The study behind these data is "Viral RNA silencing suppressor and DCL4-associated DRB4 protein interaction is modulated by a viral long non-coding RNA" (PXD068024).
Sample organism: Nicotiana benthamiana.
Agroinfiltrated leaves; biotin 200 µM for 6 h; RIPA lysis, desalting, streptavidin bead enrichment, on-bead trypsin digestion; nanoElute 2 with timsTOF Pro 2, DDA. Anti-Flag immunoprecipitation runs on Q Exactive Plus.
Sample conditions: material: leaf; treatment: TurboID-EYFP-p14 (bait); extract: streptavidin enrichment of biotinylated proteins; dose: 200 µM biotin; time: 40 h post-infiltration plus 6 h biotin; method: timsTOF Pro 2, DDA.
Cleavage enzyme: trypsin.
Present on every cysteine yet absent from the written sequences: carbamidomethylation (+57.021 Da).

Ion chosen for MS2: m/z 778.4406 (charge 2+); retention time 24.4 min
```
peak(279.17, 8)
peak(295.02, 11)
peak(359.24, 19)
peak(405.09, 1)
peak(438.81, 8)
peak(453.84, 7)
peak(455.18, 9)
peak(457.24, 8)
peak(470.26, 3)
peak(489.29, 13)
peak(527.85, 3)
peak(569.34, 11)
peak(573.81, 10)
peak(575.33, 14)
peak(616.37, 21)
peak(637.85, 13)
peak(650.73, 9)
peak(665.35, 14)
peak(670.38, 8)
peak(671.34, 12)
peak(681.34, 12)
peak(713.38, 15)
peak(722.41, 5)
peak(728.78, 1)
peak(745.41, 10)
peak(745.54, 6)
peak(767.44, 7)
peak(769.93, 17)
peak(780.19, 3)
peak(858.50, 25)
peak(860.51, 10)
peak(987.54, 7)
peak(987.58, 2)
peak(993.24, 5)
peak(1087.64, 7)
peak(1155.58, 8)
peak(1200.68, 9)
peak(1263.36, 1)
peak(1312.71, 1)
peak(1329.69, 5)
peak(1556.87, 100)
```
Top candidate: LLENVELEKEALR
Certainty: 0.99
Mods: none
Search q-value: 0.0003
Neutral mass: 1554.867 Da
Peak identities: y3 +ALR = 359.24 | y5 +KE = 616.37 | y6 +E = 745.41 | y7 +L = 858.50 | y8 +E = 987.54 | y11 +ENV = 1329.69 | y11++ = 665.35 | b4 = 470.26 | y12-NH3++ = 713.38 | b6-NH3 = 681.34